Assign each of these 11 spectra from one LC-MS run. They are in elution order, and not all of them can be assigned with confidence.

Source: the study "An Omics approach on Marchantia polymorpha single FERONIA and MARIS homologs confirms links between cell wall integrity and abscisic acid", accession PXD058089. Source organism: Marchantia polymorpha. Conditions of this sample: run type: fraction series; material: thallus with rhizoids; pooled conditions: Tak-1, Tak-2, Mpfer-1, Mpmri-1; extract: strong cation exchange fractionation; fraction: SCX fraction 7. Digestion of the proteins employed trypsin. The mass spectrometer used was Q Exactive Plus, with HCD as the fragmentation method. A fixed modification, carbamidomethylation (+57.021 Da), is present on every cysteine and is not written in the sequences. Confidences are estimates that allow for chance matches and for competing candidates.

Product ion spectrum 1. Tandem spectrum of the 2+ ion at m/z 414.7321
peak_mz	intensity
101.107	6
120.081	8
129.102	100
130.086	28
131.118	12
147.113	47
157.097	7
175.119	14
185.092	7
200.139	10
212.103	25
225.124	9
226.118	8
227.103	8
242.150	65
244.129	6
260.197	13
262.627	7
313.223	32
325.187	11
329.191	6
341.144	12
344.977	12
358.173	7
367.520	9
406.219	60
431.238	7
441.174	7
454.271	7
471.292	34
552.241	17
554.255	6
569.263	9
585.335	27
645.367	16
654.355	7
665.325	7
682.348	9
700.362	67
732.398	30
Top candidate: unknown
Observed mass: 827.450 Da

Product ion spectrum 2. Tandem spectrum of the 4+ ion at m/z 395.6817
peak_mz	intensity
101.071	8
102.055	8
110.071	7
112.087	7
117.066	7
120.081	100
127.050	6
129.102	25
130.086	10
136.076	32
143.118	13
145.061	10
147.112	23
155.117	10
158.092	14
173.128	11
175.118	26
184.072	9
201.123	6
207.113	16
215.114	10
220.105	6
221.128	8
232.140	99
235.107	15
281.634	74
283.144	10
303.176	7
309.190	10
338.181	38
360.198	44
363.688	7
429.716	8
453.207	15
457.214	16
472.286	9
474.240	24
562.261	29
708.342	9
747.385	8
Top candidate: no confident match
Observed mass: 1578.698 Da

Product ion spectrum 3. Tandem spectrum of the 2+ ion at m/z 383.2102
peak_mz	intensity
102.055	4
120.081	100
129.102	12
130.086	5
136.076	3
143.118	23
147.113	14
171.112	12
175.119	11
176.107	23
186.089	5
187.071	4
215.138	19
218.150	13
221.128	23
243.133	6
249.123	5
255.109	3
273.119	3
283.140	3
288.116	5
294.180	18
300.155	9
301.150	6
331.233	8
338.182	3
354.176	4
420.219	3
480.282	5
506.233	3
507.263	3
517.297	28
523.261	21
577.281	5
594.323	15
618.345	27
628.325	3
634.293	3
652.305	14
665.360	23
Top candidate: FTGELAK
Assignment confidence: probable, 90%
Modified residues: none
Formula: C35H56N8O11
Error: -1.3 ppm
Share of listed intensity explained: 57%
Backbone bonds with an ion: 5 of 6
Observed mass: 764.406 Da
Fragment matches: Imm-E (102.055); Imm-F (120.081); y1-H2O (129.102); y1-NH3 (130.086); y1 (147.113); internal GE (187.071); internal EL-CO (215.138); y2 (218.150); a2 (221.128); internal EL (243.133); b2 (249.123); internal TGE (288.116); internal GEL (300.155); y3 (331.233); y5 (517.297); y6 (618.345)

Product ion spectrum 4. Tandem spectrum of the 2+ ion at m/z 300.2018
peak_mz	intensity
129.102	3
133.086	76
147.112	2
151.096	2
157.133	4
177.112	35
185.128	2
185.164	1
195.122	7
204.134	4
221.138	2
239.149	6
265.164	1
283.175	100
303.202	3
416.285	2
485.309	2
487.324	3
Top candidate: unassigned
Observed mass: 598.389 Da

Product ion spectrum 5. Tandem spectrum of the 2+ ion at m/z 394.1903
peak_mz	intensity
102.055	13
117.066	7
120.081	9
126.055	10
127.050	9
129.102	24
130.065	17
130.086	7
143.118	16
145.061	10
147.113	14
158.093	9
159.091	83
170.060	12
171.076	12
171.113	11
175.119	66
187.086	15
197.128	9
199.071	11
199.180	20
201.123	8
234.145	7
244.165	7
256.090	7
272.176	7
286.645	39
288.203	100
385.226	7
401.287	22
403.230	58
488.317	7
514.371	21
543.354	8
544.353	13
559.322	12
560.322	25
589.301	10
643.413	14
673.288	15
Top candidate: no peptide assigned
Observed mass: 786.366 Da

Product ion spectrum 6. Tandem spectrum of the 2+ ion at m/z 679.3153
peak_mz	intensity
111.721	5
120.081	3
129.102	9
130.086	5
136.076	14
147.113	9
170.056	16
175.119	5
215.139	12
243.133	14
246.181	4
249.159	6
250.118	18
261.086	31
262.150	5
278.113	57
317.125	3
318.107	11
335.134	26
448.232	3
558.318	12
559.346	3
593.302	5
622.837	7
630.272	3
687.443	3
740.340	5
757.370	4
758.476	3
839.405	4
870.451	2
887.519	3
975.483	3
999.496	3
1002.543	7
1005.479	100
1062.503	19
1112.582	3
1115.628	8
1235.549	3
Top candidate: no peptide assigned
Observed mass: 1356.616 Da
Several fragments fit a peptide of similar m/z: LELDEAKAEIVK [z=2] - y1 (147.113); b2 (243.133); y2 (246.181); y5 (559.346); y6 (687.443); y7 (758.476); b8 (870.451); y8 (887.519); b9 (999.496); y9 (1002.543); b10 (1112.582); y10 (1115.628)

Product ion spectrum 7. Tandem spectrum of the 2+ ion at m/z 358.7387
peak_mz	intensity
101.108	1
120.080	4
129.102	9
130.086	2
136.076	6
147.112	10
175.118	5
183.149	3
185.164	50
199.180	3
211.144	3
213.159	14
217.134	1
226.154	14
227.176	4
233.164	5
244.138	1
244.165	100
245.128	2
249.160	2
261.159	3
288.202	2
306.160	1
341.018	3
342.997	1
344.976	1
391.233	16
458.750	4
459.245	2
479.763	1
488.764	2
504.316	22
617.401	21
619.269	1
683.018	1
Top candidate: none found
Observed mass: 715.463 Da

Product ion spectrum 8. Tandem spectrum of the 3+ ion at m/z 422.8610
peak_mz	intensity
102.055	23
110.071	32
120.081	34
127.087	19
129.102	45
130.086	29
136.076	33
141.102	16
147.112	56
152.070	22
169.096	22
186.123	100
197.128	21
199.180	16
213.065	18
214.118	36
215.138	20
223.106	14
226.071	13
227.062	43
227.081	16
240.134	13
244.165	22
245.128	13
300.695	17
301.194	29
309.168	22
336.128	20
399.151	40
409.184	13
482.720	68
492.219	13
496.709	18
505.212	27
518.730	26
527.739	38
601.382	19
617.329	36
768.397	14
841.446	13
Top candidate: unassigned
Observed mass: 1265.561 Da

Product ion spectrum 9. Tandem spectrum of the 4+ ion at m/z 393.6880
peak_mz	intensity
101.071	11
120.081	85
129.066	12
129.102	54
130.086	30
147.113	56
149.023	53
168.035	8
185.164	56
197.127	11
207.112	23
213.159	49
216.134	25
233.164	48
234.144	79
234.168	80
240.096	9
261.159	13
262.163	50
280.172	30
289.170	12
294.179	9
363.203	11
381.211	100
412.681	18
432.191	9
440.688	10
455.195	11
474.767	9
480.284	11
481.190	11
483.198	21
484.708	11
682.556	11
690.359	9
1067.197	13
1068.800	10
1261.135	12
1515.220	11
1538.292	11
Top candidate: unassigned
Observed mass: 1570.723 Da

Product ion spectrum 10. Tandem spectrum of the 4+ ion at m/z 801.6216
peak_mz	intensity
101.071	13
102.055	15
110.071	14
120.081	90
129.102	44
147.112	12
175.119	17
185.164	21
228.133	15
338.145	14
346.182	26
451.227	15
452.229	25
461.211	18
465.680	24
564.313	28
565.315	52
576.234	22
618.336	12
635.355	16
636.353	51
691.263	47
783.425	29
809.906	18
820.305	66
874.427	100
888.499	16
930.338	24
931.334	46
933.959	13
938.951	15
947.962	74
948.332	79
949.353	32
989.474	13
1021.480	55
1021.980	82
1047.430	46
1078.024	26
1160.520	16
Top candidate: unassigned
Observed mass: 3202.457 Da

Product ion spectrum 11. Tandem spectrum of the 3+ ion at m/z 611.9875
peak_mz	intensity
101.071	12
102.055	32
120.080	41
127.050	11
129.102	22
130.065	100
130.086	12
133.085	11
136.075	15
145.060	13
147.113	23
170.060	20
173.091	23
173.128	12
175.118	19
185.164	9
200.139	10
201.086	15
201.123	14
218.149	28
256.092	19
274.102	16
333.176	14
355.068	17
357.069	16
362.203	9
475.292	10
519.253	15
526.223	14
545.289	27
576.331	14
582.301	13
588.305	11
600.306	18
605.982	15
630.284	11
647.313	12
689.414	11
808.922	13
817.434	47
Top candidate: no reliable match
Observed mass: 1832.941 Da